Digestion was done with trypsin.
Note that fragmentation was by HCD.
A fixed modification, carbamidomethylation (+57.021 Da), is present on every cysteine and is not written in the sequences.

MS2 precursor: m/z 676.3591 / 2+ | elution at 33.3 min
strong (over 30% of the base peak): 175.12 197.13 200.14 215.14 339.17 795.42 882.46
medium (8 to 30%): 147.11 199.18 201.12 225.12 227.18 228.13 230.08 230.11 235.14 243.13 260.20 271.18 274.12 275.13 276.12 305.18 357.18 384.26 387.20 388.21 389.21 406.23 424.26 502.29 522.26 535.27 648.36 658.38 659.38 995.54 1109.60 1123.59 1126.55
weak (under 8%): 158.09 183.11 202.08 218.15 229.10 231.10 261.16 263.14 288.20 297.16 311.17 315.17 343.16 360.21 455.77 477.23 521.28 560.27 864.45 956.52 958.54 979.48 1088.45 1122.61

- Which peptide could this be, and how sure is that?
  ELNISFIETSAK, probability 99%

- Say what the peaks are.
  y1 147.11, y2 218.15, y3 305.18, y4 406.23, y5 535.27, y6 648.36, y7 795.42, y8 882.46, y9 995.54, y10 1109.60, b2 243.13, b3 357.18, y2-H2O 200.14, y2-NH3 201.12, y4-NH3 389.21, y8-H2O 864.45, b2-H2O 225.12, b3-H2O 339.17, a2 215.14, internal LN 228.13, internal ET 231.10, internal NIS-H2O 297.16, internal NIS 315.17

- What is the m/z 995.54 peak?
  The ion at m/z 995.54 is y9, corresponding to the last 9 residues (ISFIETSAK), charge 1+.

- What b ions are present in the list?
  b2 and b3.